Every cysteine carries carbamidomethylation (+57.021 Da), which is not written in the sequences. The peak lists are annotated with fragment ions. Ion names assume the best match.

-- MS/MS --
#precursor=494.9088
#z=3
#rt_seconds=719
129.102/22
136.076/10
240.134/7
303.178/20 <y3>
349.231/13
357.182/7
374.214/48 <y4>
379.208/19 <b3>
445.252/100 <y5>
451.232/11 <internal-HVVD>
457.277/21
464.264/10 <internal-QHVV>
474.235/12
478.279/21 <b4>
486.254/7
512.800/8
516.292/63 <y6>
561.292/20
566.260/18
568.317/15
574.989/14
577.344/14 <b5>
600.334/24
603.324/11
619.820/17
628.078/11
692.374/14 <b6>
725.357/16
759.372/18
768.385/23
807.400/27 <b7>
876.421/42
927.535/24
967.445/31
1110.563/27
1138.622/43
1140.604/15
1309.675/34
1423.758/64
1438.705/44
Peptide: LQHVVDDCAAAAGR
How sure: near certain
Competing matches: nothing close
Mods: only the fixed ones
Molecular formula: C60H99N21O21S
Calculated monoisotopic mass: 1481.7045 Da
Intensity explained: 36%
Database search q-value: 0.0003
Protein's organism: Chlamydomonas reinhardtii
Neutral mass: 1481.705 Da
Order not shown by the fragments: L1-H3, A12-R14

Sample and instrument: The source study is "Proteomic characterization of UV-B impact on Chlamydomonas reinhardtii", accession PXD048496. Taxonomy: Chlamydomonas reinhardtii. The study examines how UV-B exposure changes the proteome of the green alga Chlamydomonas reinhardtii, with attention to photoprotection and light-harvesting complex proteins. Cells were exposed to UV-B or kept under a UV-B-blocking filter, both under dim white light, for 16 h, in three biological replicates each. Experimental condition: material: cells, membrane-enriched pellet; treatment: control (UV-B blocked); time: 16 h; medium: High Salt Medium. The digestion used trypsin. The data come from Q Exactive HF.